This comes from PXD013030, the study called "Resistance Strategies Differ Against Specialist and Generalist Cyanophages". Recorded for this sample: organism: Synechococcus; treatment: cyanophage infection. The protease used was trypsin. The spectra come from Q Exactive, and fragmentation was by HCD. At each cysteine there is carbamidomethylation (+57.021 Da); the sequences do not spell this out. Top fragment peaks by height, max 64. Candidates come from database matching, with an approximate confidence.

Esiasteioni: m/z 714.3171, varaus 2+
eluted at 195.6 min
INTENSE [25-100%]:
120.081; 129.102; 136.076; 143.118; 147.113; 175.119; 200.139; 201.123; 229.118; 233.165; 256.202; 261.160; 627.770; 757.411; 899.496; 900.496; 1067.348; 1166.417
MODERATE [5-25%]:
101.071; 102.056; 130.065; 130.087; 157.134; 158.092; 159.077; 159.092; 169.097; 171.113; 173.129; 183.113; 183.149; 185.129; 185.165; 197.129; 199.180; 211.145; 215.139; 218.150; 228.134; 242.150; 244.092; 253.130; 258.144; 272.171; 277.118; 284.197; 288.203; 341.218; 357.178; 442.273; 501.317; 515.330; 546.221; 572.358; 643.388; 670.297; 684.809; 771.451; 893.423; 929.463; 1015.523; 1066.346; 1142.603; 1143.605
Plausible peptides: {"DLFELPAEELAK with an iron(III) ion in place of three protons (+52.911 Da); the site is not settled": "40%", "none of these": "60%"}
Observed mass: 1426.620 Da
Assignments: y1 = 147.113; y2 = 218.150; y7 = 757.411; b2 = 229.118; y1-H2O = 129.102; y1-NH3 = 130.087; y2-H2O = 200.139; y4-H2O = 442.273; a2 = 201.123; E immonium = 102.056; F immonium = 120.081